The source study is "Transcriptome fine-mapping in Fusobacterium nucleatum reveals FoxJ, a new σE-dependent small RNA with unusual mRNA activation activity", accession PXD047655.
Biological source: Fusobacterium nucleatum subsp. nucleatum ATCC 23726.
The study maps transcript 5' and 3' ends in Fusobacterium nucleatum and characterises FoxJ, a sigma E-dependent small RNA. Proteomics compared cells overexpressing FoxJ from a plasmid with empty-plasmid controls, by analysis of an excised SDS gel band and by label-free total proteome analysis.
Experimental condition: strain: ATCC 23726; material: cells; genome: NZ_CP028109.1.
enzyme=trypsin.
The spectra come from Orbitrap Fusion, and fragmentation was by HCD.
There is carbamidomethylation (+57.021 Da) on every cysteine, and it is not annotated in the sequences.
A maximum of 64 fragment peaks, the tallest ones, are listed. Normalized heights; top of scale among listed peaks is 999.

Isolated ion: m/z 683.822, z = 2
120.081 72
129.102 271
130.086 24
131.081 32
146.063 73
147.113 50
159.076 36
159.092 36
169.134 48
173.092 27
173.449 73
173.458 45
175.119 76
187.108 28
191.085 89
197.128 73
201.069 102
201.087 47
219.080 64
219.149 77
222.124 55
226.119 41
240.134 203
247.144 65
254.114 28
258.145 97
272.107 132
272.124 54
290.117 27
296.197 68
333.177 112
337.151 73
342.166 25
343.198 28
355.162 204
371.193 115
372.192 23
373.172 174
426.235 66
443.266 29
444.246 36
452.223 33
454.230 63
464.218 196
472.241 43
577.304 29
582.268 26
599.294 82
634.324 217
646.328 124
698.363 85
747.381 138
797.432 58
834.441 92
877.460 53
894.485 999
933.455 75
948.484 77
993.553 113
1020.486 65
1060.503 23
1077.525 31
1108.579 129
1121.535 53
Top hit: MSAENSIGIMGEK 99%
PTMs: none
Formula: C55H95N15O21S2
Explained intensity: 28%
Cleavages seen: 9 of 12
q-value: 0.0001
Protein match: Outer membrane autotransporter barrel domain protein (HMPREF0397_0489, D5RBA4)
Position in protein: 1327-1339
Order not fixed by the main ion series: M1-S2, S6-I7, G11-E12
Matched peaks: y1 = 147.11, y3 = 333.18, y4 = 464.22, y5 = 577.30, y6 = 634.32, y8 = 834.44, y9 = 948.48, y10 = 1077.53, b2 = 219.08, b3 = 290.12, y1-H2O = 129.10, y1-NH3 = 130.09, y2-H2O = 258.15, y10-NH3 = 1060.50, b2-H2O = 201.07, b3-H2O = 272.11, a2 = 191.09
Apparently also in the isolation window: EKDVPVVFYNR, charge 2, m/z 683.36; its peaks: y1 = 175.12, b3 = 373.17, y3 = 452.22, b4 = 472.24, y4 = 599.29, y5 = 698.36, y6 = 797.43, y7 = 894.49, y8 = 993.55, y9 = 1108.58